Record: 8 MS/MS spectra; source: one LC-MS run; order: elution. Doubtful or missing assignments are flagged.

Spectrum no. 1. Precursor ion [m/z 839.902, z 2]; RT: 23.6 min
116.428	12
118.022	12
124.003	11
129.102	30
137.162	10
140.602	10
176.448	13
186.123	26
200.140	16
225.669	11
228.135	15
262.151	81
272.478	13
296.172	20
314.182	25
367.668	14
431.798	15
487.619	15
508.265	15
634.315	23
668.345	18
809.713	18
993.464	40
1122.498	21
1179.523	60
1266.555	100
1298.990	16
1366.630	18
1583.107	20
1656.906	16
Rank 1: GKQVSGEGNTSGTVDSR 99%
Fragment matches: 262.151: y2+ | 634.315: y6+ | 993.464: y10+ | 1122.498: y11+ | 1179.523: y12+ | 1266.555: y13+ | 186.123: b2+ | 314.182: b3+ | 296.172: b3-H2O+ | 200.140: internal-QV-CO | 228.135: internal-QV

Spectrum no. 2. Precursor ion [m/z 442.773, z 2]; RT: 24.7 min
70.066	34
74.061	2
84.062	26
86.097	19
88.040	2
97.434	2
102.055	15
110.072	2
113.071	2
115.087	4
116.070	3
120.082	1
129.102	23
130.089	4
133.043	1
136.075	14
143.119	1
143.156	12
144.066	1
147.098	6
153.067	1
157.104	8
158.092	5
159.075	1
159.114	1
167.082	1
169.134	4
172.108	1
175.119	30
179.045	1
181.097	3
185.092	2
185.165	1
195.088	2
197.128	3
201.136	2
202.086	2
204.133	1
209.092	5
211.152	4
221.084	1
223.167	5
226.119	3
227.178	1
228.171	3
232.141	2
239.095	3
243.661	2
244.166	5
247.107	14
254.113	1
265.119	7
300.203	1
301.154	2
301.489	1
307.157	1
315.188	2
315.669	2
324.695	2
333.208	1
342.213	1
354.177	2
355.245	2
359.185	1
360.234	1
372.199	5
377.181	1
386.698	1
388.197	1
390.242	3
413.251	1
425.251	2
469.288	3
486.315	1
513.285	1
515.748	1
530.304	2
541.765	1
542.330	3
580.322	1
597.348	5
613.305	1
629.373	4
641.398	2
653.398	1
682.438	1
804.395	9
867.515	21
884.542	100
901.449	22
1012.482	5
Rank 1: RVVNQIR 75%
Fragment matches: 175.119: y1+ | 530.304: y4+ | 629.373: y5+ | 315.188: y5++ | 355.245: b3+ | 469.288: b4+ | 597.348: b5+ | 158.092: y1-NH3+ | 580.322: b5-NH3+ | 884.542: p+ | 86.097: L/I immonium

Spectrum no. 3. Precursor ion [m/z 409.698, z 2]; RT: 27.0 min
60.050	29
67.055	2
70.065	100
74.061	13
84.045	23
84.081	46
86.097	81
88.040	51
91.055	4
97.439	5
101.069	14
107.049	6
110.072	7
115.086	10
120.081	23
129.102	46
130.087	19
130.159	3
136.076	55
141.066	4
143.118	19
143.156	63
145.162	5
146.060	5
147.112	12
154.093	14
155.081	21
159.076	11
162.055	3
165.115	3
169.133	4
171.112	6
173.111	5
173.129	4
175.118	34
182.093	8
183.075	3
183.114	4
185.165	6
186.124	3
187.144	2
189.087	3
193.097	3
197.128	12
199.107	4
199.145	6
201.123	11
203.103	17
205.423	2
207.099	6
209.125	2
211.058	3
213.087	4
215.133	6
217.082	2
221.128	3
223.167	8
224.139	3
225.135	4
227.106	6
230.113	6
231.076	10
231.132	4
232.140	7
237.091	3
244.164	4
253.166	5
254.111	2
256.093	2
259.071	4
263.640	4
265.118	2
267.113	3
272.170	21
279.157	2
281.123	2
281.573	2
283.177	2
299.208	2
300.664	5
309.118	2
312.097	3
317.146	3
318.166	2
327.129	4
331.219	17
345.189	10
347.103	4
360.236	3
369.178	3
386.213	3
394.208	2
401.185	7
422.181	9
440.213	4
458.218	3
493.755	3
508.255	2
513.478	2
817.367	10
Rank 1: unassigned

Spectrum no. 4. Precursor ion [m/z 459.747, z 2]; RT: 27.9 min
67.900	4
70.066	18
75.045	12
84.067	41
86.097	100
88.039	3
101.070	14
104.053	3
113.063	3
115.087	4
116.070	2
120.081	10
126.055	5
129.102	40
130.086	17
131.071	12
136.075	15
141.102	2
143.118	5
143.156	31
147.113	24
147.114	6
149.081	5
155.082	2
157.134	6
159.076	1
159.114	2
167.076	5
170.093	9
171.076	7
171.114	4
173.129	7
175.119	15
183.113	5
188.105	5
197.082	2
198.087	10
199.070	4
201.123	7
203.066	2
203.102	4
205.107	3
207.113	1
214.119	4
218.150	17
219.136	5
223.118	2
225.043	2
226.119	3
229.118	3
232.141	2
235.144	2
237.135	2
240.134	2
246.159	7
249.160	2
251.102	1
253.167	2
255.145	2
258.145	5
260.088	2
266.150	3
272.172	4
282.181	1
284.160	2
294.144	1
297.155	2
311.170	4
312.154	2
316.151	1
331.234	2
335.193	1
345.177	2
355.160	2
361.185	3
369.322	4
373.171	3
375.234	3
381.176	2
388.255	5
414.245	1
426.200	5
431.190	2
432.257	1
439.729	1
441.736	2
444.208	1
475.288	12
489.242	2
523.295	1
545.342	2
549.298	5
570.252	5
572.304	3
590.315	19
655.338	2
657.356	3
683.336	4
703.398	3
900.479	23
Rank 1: QSLDSGLAK 99%
Fragment matches: 147.113: y1+ | 218.150: y2+ | 331.234: y3+ | 388.255: y4+ | 475.288: y5+ | 590.315: y6+ | 703.398: y7+ | 444.208: b4+ | 129.102: y1-H2O+ | 130.086: y1-NH3+ | 201.123: y2-NH3+ | 572.304: y6-H2O+ | 198.087: b2-H2O+ | 199.070: b2-NH3+ | 311.170: b3-H2O+ | 312.154: b3-NH3+ | 426.200: b4-H2O+ | 570.252: b6-H2O+ | 683.336: b7-H2O+ | 101.070: a1+ | 188.105: a2+ | 240.134: internal-SGL-H2O | 258.145: internal-SGL | 260.088: internal-DSG | 316.151: internal-SLD | 373.171: internal-LDSG | 86.097: L/I immonium | 88.039: D immonium

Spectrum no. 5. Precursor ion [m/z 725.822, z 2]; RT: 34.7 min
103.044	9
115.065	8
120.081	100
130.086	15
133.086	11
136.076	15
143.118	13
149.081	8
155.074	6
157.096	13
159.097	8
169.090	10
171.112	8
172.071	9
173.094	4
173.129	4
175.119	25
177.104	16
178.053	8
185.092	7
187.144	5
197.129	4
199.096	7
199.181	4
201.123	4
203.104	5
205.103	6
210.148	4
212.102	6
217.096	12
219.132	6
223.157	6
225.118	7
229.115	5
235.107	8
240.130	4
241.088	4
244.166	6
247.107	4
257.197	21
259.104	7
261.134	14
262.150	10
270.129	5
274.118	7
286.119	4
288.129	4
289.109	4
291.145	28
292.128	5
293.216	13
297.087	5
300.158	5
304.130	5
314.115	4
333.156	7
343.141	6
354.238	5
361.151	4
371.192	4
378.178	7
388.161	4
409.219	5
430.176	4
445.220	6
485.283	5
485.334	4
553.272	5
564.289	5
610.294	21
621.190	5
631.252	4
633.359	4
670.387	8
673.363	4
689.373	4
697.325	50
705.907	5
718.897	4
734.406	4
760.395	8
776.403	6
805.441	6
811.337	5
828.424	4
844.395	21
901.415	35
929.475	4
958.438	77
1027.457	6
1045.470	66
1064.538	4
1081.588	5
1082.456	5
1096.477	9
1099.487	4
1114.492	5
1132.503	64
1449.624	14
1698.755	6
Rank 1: unidentified

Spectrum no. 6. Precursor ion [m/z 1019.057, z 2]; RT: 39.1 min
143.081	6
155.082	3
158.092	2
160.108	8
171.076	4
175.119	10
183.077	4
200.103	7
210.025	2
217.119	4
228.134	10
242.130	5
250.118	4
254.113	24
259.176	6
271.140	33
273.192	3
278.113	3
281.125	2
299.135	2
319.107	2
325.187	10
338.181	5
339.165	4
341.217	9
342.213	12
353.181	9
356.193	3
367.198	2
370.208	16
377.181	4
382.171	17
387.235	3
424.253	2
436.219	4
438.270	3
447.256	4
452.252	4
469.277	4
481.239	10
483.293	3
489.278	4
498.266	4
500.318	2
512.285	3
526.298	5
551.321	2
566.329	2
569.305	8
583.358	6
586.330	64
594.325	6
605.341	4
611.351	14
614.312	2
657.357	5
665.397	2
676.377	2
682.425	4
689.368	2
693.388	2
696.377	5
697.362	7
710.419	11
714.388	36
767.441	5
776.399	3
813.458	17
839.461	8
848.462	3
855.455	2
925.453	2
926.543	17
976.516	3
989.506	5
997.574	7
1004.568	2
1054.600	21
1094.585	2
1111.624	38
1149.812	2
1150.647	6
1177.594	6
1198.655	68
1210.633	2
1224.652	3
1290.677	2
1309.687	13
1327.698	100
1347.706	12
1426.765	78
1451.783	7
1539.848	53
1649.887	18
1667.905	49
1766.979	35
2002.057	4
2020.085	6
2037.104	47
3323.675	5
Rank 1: unassigned

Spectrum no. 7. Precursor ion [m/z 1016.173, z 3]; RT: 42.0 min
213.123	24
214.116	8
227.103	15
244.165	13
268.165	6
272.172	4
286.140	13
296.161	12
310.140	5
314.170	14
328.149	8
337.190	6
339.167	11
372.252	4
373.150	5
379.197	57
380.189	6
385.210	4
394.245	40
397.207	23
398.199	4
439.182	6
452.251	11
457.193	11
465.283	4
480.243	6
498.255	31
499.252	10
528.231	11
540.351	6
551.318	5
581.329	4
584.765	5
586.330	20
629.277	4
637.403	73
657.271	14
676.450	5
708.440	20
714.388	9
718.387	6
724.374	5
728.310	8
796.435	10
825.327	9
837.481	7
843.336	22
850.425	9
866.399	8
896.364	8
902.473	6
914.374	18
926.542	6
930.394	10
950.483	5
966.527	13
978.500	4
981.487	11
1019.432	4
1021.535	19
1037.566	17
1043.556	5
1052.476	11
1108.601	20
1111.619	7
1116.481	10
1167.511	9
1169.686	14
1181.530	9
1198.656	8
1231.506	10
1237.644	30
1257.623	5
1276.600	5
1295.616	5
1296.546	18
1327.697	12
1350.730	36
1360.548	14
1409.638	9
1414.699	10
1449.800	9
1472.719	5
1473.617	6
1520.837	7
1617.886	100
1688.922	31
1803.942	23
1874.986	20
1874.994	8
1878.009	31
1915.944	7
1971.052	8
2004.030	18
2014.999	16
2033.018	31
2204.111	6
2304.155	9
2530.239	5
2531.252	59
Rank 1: no reliable match

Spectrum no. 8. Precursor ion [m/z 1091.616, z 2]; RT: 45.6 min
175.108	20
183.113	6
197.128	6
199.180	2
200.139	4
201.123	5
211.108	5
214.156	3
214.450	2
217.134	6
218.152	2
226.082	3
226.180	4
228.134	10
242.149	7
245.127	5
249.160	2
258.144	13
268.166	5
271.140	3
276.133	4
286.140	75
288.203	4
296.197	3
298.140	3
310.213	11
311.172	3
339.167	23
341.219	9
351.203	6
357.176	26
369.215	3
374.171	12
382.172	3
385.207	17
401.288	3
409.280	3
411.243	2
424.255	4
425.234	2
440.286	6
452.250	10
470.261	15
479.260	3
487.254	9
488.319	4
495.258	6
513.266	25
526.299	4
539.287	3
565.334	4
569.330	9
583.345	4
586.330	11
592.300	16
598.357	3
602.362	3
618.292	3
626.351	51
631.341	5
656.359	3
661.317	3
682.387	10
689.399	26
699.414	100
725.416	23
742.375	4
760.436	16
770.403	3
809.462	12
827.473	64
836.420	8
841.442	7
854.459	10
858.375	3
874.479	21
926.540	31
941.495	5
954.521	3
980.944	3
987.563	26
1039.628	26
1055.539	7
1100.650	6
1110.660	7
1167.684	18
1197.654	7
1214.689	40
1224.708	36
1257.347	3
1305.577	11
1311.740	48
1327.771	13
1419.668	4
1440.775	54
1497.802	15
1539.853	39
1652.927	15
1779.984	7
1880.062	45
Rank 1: none found

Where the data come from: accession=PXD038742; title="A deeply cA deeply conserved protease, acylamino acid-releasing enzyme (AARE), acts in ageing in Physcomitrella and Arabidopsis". The study examines the role of acylamino acid-releasing enzymes (AARE), proteases acting on oxidized proteins, in plant ageing in the moss Physcomitrella and in Arabidopsis. Proteomics here covers immunoprecipitations of Citrine-tagged PpAARE isoforms from Physcomitrella protonema to identify the tagged protein and its interaction partners, including other AARE isoforms. Protonema extracts; anti-GFP (GFP-Trap) immunoprecipitation of Citrine-tagged AARE; SDS-PAGE band excision or on-bead trypsin digestion, C18 StageTips; nanoLC-MS/MS on Orbitrap Q Exactive Plus; Mascot and MaxQuant label-free quantification. The sample: organism: Physcomitrella patens. The proteins were cleaved with trypsin.